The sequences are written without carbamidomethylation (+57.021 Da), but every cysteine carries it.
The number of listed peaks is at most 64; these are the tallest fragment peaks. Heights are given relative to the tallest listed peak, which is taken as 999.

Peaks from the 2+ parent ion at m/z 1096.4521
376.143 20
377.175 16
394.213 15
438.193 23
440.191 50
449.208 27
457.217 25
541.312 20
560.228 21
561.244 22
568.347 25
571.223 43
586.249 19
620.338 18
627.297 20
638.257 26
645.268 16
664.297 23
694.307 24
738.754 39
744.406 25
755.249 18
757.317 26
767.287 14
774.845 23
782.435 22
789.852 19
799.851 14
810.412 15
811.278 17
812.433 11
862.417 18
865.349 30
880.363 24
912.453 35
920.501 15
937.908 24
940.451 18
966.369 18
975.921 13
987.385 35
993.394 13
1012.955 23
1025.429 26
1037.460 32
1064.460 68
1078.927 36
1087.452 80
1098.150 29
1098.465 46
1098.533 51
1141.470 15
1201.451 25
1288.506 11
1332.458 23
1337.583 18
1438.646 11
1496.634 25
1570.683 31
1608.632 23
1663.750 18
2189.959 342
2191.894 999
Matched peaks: [(457.217, "y3"), (586.249, "y4"), (862.417, "y6"), (440.191, "y3-17"), (1087.452, "p-18^2+"), (2191.894, "p")]
Sequence: GSSSFECTHYSSYLEYM[Oxidation]K, about even, 60% or none of these, about even, 40%

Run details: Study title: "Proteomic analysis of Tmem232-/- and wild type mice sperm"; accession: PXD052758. The specimen is from Mus musculus. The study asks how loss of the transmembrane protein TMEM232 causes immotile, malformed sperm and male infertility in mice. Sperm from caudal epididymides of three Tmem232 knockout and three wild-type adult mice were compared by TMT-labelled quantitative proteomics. Conditions of this sample: material: sperm from caudal epididymis; time: 8 weeks old; multiplexed genotypes: Tmem232 knockout and wild type. The proteins underwent trypsin digestion. Acquisition instrument: timsTOF Pro. Fragment m/z values are singly charged equivalents where a charge could be assigned, and as recorded otherwise.